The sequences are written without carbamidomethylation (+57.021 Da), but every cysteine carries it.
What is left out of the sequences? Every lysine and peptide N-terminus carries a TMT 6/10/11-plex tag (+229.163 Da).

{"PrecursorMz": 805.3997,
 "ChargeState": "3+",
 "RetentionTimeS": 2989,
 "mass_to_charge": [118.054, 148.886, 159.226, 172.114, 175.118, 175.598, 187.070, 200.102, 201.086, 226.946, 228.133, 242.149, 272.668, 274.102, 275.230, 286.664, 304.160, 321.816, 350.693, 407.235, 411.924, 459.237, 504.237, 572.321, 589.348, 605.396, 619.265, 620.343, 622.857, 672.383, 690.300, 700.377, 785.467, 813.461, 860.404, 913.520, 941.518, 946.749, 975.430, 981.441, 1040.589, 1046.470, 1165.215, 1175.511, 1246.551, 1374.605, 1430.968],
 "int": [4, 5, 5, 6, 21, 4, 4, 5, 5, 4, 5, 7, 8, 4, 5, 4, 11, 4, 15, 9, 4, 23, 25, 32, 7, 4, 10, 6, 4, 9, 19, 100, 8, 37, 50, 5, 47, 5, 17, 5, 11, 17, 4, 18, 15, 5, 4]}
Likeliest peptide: NDLQLQVQAEADGLADAEER
Conf.: firm, 99%
Elemental formula: C97[13C]4H165N28[15N]O39
Precursor error: -6.3 ppm
Explained intensity: 80%
Bond coverage: 16 of 19
Neutral mass: 2413.177 Da
Fragment annotation:
175.12,y1
187.07,int AD
200.10,int QA
201.09,int AE
228.13,int QV
242.15,int LQ
304.16,y2
459.24,b2
504.24,y4
572.32,b3
619.27,y5
672.38,a4
690.30,y6
700.38,b4
785.47,a5
813.46,b5
860.40,y8
913.52,a6
941.52,b6
975.43,y9
1040.59,b7
1046.47,y10
1175.51,y11
1246.55,y12
1374.61,y13

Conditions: Proteolytic enzyme: trypsin. Dissociation method: HCD.